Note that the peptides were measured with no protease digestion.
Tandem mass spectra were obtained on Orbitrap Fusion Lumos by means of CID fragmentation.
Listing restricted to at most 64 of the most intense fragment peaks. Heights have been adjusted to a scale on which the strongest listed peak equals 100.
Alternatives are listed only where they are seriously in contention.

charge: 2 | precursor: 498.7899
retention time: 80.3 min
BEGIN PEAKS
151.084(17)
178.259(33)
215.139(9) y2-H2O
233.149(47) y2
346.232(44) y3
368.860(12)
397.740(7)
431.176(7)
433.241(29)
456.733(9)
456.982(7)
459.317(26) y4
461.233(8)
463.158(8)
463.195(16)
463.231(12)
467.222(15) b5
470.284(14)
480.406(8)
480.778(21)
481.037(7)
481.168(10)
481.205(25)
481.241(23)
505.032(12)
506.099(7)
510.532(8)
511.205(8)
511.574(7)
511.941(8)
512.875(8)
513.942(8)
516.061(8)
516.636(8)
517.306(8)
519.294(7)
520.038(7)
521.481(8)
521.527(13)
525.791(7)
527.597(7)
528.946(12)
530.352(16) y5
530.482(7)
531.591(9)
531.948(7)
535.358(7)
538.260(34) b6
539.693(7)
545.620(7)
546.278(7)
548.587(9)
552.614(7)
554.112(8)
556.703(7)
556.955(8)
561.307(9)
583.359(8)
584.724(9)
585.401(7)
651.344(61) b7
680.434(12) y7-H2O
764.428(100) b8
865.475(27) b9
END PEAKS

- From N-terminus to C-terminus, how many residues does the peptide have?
  Its length is 10 residues.

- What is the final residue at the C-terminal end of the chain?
  It is leucine or isoleucine (L/I).

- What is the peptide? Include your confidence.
  SPNPAALLTL
Estimated confidence: very strong, 99%

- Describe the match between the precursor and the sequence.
  The computed m/z is 498.7898; the error is therefore +0.1 ppm.

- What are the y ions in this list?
  y2, y3, y4 and y5.

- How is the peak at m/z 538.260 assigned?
  Peak m/z 538.260 -> b6: the first 6 residues (SPNPAA), charge 1+.